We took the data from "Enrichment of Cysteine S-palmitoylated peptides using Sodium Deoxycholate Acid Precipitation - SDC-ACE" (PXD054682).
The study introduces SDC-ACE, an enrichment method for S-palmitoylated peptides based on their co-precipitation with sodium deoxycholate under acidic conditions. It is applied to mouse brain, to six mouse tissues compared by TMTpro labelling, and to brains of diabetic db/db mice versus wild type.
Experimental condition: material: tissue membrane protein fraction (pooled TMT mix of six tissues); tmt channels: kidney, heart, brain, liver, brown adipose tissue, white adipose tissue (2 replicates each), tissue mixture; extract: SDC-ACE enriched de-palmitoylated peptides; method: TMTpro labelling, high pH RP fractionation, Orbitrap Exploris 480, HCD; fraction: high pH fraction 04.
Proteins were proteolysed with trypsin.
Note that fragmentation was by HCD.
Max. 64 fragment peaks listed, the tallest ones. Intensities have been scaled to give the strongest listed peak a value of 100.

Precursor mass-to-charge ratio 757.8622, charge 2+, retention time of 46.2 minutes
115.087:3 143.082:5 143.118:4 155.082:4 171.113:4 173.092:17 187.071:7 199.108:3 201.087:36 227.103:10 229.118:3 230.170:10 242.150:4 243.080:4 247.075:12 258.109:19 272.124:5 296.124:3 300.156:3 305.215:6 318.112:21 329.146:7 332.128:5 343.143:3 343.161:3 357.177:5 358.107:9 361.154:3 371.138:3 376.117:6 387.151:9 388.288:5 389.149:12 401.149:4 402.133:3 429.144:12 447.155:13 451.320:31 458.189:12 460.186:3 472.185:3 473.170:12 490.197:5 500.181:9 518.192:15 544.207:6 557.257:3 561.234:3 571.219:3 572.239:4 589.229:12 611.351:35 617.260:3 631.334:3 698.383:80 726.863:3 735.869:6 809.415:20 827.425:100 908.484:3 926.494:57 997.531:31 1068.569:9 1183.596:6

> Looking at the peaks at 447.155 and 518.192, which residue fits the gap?
Observed 71.037, residue mass 71.037, matched to alanine (A).

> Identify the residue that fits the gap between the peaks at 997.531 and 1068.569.
Gap: 71.038 | Match: alanine (A) | Residue mass: 71.037

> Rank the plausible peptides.
- AEMDAAVESC[Carbamidomethyl]K[TMTpro] (confident)

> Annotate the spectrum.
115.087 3 int AA-CO
143.082 5 int AA
143.118 4 int AV-CO
155.082 4 unassigned
171.113 4 int AV
173.092 17 a2
187.071 7 int DA
199.108 3 unassigned
201.087 36 b2
227.103 10 unassigned
229.118 3 int VE
230.170 10 unassigned
242.150 4 int AAV
243.080 4 unassigned
247.075 12 int MD
258.109 19 int DAA
272.124 5 unassigned
296.124 3 unassigned
300.156 3 int AVE
305.215 6 whole tag
318.112 21 int MDA
329.146 7 unassigned
332.128 5 b3
343.143 3 unassigned
343.161 3 unassigned
357.177 5 int DAAV
358.107 9 int EMD-H2O
361.154 3 unassigned
371.138 3 unassigned
376.117 6 int EMD
387.151 9 unassigned
388.288 5 unassigned
389.149 12 int MDAA
401.149 4 unassigned
402.133 3 unassigned
429.144 12 b4-H2O
447.155 13 b4
451.320 31 y1
458.189 12 unassigned
460.186 3 unassigned
472.185 3 unassigned
473.170 12 unassigned
490.197 5 a5
500.181 9 b5-H2O
518.192 15 b5
544.207 6 unassigned
557.257 3 unassigned
561.234 3 a6
571.219 3 b6-H2O
572.239 4 unassigned
589.229 12 b6
611.351 35 y2
617.260 3 unassigned
631.334 3 unassigned
698.383 80 y3
726.863 3 unassigned
735.869 6 unassigned
809.415 20 y4-H2O
827.425 100 y4
908.484 3 y5-H2O
926.494 57 y5
997.531 31 y6
1068.569 9 y7
1183.596 6 y8

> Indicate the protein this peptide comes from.
Methylmalonate-semialdehyde/malonate-semialdehyde dehydrogenase [acylating], mitochondrial (Aldh6a1, Q9EQ20, Mus musculus), residues 77 to 87.